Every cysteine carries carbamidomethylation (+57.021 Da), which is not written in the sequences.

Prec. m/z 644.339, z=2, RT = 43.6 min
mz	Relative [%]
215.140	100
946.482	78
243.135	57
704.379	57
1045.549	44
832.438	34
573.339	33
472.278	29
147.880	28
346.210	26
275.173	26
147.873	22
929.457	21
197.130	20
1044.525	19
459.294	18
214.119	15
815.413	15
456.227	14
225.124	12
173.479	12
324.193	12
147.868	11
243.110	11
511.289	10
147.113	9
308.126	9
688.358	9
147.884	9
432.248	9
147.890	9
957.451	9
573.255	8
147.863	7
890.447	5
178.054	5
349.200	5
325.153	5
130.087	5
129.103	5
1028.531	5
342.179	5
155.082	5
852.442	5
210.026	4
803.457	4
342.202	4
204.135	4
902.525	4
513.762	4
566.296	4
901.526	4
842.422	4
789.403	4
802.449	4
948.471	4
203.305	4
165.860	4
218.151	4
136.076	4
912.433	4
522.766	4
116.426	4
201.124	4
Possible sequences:
  EIVNQMNLAGAK (near certain)
Formula: C54H94N16O18S
Calculated monoisotopic mass: 1286.6653 Da
Backbone bonds with an ion: 10 of 11
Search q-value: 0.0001
Matched peaks:
147.113 y1
218.151 y2
275.173 y3
346.210 y4
459.294 y5
573.339 y6
704.379 y7
832.438 y8
946.482 y9
1045.549 y10
243.135 b2
342.202 b3
129.103 y1-H2O
130.087 y1-NH3
201.124 y2-NH3
815.413 y8-NH3
929.457 y9-NH3
1028.531 y10-NH3
225.124 b2-H2O
324.193 b3-H2O
566.296 b5-H2O
215.140 a2
214.119 internal VN
243.110 internal NQ
342.179 internal VNQ

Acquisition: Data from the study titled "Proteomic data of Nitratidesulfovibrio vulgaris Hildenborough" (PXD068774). In terms of species, the sample is from Nitratidesulfovibrio vulgaris str. Hildenborough. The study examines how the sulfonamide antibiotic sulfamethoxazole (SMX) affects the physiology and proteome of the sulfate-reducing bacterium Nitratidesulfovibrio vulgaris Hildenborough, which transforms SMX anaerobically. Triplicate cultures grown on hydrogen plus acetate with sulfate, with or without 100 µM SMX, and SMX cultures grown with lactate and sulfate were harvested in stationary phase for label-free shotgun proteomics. Conditions of this sample: strain: Hildenborough DSM 644; material: whole cell pellet; treatment: no sulfamethoxazole; dose: 0 µM; medium: hydrogen, acetate, sulfate; time: day 31, late stationary phase; extract: tryptic digest of crude extract. enzyme=trypsin. Instrument: Orbitrap Fusion; fragmentation: HCD.